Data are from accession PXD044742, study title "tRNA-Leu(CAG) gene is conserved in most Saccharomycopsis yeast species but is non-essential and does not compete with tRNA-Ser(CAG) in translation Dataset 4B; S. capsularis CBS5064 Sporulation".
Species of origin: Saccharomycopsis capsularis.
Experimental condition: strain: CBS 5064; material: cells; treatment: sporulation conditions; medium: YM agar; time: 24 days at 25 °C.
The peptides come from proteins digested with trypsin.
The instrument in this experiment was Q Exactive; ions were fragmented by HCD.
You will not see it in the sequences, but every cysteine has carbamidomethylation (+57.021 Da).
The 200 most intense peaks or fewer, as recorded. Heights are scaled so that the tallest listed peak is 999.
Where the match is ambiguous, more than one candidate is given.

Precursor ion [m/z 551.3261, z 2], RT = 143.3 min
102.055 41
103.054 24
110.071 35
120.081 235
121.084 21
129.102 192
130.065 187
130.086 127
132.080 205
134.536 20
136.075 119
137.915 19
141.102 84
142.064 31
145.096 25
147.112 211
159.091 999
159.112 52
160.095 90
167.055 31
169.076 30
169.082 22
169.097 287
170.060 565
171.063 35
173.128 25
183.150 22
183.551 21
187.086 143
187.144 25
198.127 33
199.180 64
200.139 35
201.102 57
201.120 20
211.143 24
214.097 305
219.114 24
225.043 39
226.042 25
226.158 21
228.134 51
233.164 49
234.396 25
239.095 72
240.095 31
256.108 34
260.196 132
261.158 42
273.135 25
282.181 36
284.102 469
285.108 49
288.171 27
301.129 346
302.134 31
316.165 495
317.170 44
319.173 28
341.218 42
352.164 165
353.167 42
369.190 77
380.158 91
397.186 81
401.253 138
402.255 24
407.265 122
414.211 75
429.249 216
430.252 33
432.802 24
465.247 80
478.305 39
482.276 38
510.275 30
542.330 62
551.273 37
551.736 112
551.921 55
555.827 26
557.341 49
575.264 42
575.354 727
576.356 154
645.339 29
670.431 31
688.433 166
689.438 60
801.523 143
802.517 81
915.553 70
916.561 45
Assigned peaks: 147.112 (y1), 260.196 (y2), 407.265 (y3), 478.305 (y4), 575.354 (y5), 688.433 (y6), 801.523 (y7), 301.129 (b2), 414.211 (b3), 129.102 (y1-18), 130.086 (y1-17), 284.102 (b2-17), 397.186 (b3-17), 510.275 (b4-17), 273.135 (a2), 141.102 (int. PA-28), 169.097 (int. PA), 183.150 (int. LP-28), 200.139 (int. NL-28), 211.143 (int. LP), 219.114 (int. AF), 228.134 (int. NL), 233.164 (int. FL-28), 261.158 (int. FL), 282.181 (int. LPA), 316.165 (int. PAF), 341.218 (int. NLL), 429.249 (int. LPAF), 120.081 (immonium F), 159.091 (immonium W), 121.084 (immonium F 13C), 160.095 (immonium W 13C), 285.108 (b2-17 13C), 302.134 (b2 13C), 317.170 (int. PAF 13C), 430.252 (int. LPAF 13C), 576.356 (y5 13C), 689.438 (y6 13C)
What it could be:
- WNLLPAFLK: 0.99
Modified residues: none | Calculated mass: 1100.6383 Da | Precursor error: -0.5 ppm | Matched intensity: 62% | Backbone bonds with an ion: 7 of 8 | Protein match: DNA-directed RNA polymerase subunit beta (DASC09_016880, A0AAV5QJP5) | Residues: 44-52 | Precursor neutral mass: 1100.638 Da